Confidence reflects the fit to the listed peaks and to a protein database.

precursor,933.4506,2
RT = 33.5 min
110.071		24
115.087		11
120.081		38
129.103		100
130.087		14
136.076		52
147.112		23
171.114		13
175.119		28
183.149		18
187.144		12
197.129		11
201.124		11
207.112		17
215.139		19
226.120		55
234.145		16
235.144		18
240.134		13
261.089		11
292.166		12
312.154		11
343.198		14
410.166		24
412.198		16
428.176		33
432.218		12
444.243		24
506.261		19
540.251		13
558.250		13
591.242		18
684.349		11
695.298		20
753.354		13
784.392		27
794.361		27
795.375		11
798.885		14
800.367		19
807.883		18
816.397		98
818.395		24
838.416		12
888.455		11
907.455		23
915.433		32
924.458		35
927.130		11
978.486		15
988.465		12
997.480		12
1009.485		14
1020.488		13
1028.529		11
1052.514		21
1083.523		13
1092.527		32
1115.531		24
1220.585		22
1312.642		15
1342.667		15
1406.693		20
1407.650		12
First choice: SFPQWQNALVQM[Oxidation]ADSK
ID confidence: 0.99
PTMs: oxidation on M12
Mass error: +4.7 ppm
From protein: Type 2 DNA topoisomerase 6 subunit A (top6A, Q6LXB5)
Protein positions: 371-386
Protein's organism: Methanococcus maripaludis
Neutral mass: 1864.887 Da
Residues whose order the peaks leave open: S1-F2, P3-Q4, Q11-D14
Matched peaks: 120.081 = F immonium, 129.103 = y1-H2O+, 130.087 = y1-NH3+, 147.112 = y1+, 207.112 = a2+, 234.145 = y2+, 412.198 = int. PQW, 540.251 = int. PQWQ, 695.298 = y6+, 784.392 = y14-CH4SO++, 794.361 = y7+, 807.883 = y14-NH3++, 816.397 = y14++, 907.455 = y8+, 924.458 = p-H2O++, 978.486 = y9+, 1028.529 = y10-CH4SO+, 1092.527 = y10+, 1220.585 = y11+, 1342.667 = y12-CH4SO+, 1406.693 = y12+

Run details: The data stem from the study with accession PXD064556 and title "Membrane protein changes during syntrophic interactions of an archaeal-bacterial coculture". Organisms in this study: Nitratidesulfovibrio vulgaris str. Hildenborough and Methanococcus maripaludis S2. Conditions of this sample: treatment: monoculture; material: whole cells; medium: CCMA medium, anaerobic, 37 °C; time: stationary phase. Cleaved with trypsin. Acquired on Orbitrap Exploris 480 with HCD.